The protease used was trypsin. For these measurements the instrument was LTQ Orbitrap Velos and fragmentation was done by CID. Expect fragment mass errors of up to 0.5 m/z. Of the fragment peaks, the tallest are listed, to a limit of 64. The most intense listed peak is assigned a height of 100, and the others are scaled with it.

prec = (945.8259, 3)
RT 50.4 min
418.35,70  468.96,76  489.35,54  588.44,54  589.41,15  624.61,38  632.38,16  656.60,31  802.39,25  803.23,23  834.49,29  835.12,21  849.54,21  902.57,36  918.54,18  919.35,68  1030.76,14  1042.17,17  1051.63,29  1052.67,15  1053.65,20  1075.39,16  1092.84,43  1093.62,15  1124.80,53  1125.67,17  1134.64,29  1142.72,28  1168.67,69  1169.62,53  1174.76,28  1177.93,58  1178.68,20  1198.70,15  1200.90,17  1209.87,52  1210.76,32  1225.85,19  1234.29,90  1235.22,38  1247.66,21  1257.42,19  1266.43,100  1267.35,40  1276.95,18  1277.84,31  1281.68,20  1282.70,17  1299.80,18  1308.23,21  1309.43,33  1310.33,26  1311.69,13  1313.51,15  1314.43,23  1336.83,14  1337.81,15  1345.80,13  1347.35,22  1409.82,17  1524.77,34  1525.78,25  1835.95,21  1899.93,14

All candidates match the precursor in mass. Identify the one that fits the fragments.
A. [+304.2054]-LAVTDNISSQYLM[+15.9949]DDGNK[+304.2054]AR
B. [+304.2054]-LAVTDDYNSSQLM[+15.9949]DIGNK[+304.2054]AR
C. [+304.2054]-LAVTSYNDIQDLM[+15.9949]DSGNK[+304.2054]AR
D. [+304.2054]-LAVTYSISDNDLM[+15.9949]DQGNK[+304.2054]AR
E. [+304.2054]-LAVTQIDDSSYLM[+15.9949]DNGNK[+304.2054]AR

Select C ([+304.2054]-LAVTSYNDIQDLM[+15.9949]DSGNK[+304.2054]AR). Matched b and y fragment ions: 8 for A, 8 for B, 19 for C, 8 for D and 8 for E.

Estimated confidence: 99%
Assignments: 849.54 y5 | 468.96 y6^2+ | 1051.63 y7 | 1198.70 y8 | 1311.69 y9 | 656.60 y9^2+ | 834.49 y12^2+ | 1030.76 y15^2+ | 1124.80 y17^2+ | 1209.87 y19^2+ | 418.35 b1 | 489.35 b2 | 588.44 b3 | 1053.65 b7 | 1168.67 b8 | 1281.68 b9 | 1409.82 b10 | 1524.77 b11 | 1899.93 b14 | 918.54 y6-18 | 589.41 b3 isotope | 1052.67 y7 isotope | 1169.62 b8 isotope | 1282.70 b9 isotope | 1525.78 b11 isotope